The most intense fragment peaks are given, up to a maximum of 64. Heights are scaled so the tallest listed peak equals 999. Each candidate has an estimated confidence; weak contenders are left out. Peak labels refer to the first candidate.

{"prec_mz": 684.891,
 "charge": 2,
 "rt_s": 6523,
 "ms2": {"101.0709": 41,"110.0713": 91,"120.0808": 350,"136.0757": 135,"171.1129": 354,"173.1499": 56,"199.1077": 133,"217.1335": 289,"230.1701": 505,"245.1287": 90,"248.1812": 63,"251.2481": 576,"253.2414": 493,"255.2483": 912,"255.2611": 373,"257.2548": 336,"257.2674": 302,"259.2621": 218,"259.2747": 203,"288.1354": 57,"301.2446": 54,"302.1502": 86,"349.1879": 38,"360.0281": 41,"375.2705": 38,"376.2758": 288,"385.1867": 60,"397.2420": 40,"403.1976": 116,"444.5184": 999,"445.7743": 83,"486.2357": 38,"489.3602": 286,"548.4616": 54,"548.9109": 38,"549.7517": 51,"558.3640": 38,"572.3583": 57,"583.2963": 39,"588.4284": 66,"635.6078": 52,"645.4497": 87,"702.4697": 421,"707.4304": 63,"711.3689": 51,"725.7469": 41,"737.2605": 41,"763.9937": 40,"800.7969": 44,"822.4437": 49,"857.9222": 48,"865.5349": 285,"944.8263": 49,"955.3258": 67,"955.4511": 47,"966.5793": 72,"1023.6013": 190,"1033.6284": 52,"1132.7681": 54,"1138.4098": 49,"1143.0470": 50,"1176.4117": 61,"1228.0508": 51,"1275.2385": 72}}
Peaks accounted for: 376.2758: y1 +K[TMT6plex]; 489.3602: y2 +L; 588.4284: y3 +V; 645.4497: y4 +G; 702.4697: y5 +G; 865.5349: y6 +Y; 966.5793: y7 +T; 1023.6013: y8 +G; 199.1077: b2 +TP; 403.1976: b4 +FG; 385.1867: b4-18; 486.2357: b5-18; 171.1129: a2; 302.1502: internal PFG; 120.0808: immonium F; 136.0757: immonium Y; 230.1701: intact tag
ID: TPFGTYGGVLK[TMT6plex] (99%)
Modifications: a TMT 6/10/11-plex tag on K11 | Molecular formula: C62[13C]4H102N13[15N]O17 | Calculated monoisotopic mass: 1367.7652 Da | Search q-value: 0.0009 | Protein: Acetyl-CoA acyltransferase 2 (A0A3Q2ECR0) | Position in protein: 15-25 | Measured neutral mass: 1367.767 Da

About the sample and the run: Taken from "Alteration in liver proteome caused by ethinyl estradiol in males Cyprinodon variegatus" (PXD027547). The sample was obtained from Cyprinodon variegatus. Experimental condition: run type: fraction series; material: liver; sex: male; TMT mix: 5 ethinyl estradiol 100 ng/L pools and 5 solvent control (DMSO) pools; time: 7 days exposure. The proteins underwent trypsin digestion. The data come from LTQ Orbitrap Elite.